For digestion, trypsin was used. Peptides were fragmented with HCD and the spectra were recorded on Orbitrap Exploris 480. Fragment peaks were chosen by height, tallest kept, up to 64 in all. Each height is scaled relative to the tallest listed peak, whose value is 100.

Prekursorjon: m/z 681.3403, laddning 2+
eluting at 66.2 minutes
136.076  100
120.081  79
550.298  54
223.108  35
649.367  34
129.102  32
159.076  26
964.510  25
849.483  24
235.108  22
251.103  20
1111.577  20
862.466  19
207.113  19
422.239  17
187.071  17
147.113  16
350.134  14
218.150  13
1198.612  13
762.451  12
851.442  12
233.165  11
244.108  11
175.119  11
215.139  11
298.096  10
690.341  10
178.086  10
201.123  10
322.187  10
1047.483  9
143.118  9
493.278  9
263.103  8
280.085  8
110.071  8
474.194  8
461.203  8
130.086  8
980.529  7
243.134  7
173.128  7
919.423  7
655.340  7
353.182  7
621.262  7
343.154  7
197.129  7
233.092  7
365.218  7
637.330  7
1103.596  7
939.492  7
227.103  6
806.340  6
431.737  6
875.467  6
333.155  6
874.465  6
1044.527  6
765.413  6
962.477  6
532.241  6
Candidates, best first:
- YSFDSLVGAGFAK (prob. 0.99)
Modified residues: none
Molecular formula: C64H92N14O19
Share of listed intensity explained: 64%
Cleavages seen: 12 of 12
Observed mass: 1360.666 Da
Matched peaks: [(120.081, "F immonium"), (129.102, "y1-18"), (130.086, "y1-17"), (136.076, "Y immonium"), (147.113, "y1"), (201.123, "y2-17"), (207.113, "int. SF-28"), (218.150, "y2"), (223.108, "a2"), (233.092, "b2-18"), (235.108, "int. SF"), (251.103, "b2"), (263.103, "int. FD"), (333.155, "int. GAGF"), (350.134, "int. SFD"), (365.218, "y3"), (422.239, "y4"), (493.278, "y5"), (550.298, "y6"), (649.367, "y7"), (762.451, "y8"), (849.483, "y9"), (964.510, "y10"), (1111.577, "y11"), (1198.612, "y12")]